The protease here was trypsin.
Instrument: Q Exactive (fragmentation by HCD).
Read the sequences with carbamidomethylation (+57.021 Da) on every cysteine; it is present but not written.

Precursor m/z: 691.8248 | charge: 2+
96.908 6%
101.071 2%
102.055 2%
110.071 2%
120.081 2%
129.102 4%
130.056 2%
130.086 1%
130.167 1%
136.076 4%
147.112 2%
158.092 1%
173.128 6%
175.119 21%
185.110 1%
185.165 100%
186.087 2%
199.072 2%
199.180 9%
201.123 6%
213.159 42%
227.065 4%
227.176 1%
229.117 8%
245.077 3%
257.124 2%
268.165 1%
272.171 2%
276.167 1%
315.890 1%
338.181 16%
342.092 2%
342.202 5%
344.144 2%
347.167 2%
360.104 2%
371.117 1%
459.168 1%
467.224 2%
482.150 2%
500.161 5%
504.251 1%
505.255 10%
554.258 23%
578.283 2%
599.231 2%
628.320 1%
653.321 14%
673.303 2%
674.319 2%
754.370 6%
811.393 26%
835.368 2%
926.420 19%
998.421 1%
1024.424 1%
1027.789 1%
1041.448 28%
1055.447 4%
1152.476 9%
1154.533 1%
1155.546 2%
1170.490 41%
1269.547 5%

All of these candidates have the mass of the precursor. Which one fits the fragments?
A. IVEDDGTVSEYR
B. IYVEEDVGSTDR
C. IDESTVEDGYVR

Select A (IVEDDGTVSEYR). In terms of matched b and y ions, the counts are 13 for A, 2 for B and 4 for C.

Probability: 99%
Annotated peaks:
| m/z | ion |
|---|---|
| 185.165 | a2 |
| 213.159 | b2 |
| 1170.490 | y10 |
| 1041.448 | y9 |
| 811.393 | y7 |
| 554.258 | y4 |
| 175.119 | y1 |
| 926.420 | y8 |
| 338.181 | y2 |
| 653.321 | y5 |
| 1152.476 | y10-H2O |
| 229.117 | internal VE |
| 201.123 | internal TV |
| 754.370 | y6 |
| 173.128 | internal TV-CO |
| 342.202 | b3 |
| 1269.547 | y11 |
| 227.065 | internal ED-H2O |
| 136.076 | imm(Y) |
| 245.077 | internal ED |
| 342.092 | internal EDD-H2O |
| 360.104 | internal EDD |
| 344.144 | internal VED |
| 102.055 | imm(E) |
| 467.224 | y3 |
| 158.092 | y1-NH3 |
| 459.168 | internal VEDD |
| 1024.424 | y9-NH3 |